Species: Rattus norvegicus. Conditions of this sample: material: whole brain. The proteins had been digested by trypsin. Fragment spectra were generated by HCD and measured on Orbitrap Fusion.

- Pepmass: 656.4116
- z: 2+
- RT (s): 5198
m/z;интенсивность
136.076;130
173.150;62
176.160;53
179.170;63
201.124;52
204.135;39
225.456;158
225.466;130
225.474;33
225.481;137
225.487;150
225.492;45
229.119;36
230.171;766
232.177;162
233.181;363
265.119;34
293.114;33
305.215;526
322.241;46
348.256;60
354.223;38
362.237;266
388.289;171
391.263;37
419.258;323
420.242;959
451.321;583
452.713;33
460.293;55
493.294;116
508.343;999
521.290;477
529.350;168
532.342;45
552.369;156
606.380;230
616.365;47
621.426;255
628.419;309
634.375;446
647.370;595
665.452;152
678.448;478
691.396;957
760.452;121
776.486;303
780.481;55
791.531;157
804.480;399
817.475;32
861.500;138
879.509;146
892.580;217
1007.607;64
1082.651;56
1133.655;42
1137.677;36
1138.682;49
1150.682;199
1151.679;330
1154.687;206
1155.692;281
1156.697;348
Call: [TMTpro]-DTLGLGK[TMTpro] (possible) or [TMTpro]-DTLGIGK[TMTpro] (possible)
These differ only by I and L, which have the same mass.
Measured neutral mass: 1310.809 Da
Matched peaks for the leading candidate: y2 508.343 | b1 420.242 | b4 691.396 | y1 451.321 | intact tag 305.215 | y4 678.448 | b2 521.290 | b3 634.375 | b5 804.480 | a5 776.486 | y3 621.426 | a3 606.380 | y6 892.580 | y5 791.531 | b6 861.500 | a2 493.294 | b3-H2O 616.365